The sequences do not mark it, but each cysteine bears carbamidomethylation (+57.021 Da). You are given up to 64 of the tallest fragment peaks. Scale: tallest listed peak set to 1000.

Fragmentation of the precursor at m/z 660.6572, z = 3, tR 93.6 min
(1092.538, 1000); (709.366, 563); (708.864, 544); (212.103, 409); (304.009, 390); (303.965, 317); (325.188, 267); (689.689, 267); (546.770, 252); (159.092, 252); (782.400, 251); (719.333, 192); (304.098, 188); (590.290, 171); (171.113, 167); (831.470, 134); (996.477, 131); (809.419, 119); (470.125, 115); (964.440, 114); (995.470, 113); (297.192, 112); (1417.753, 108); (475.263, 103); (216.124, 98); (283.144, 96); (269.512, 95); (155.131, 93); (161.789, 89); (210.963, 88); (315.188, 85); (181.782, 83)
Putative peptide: LGMDFPNLPYLEDGDRK
Match confidence: 0.99
PTMs: none; Chemical formula: C88H134N22O28S; Bonds covered: 8 of 16; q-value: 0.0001; Protein match: glutathione transferase (gstm.1, Q6PFJ6); Taxon: Danio rerio; Measured neutral mass: 1978.950 Da; Order not shown by the fragments: L1-G2, M3-D4, P6-L8, Y10-L11, G14-K17
Peak assignments:
m/z 475.263: y4+
m/z 590.290: y5+
m/z 719.333: y6+
m/z 995.470: y8+
m/z 1092.538: y9+
m/z 546.770: y9++
m/z 708.864: y12++
m/z 782.400: y13++
m/z 171.113: b2+
m/z 304.098: int GMD
m/z 325.188: int PNL
m/z 709.366: y12++ M+1
m/z 996.477: y8+ M+1

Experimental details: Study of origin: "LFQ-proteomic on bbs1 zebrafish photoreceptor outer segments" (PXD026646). The sample was sourced from Danio rerio. Recorded for this sample: material: photoreceptor outer segments (retina); genotype: bbs1 knockout; time: adult, 5 months; extract: sucrose gradient enriched outer segments. enzyme=trypsin. The instrument was Q Exactive HF, and the fragmentation method was HCD.